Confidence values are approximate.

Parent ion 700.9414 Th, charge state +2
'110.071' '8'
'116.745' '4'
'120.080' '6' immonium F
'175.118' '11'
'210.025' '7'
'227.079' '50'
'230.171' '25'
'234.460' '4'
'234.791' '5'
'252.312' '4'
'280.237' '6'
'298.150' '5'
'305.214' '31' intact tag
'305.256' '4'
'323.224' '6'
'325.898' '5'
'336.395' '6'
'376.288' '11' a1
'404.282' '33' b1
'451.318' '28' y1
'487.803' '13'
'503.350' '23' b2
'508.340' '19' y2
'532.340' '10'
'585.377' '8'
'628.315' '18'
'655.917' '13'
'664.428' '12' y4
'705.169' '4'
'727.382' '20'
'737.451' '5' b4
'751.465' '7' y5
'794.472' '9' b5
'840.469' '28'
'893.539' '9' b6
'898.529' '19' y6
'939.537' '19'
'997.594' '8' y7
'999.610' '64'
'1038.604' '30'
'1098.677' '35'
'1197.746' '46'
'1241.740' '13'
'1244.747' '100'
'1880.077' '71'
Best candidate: (+304.21)-VVFSGVGK(+304.21), probability 0.99
Mods: a TMTpro tag on the N-terminus and a TMTpro tag on K8
Formula: C53[13C]14H111N11[15N]4O16
Monoisotopic mass: 1399.8684 Da

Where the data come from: Protease used: trypsin. The instrument in this experiment was Orbitrap Exploris 480. Multiply charged fragments may be listed at their singly charged m/z, since the data were charge-deconvoluted.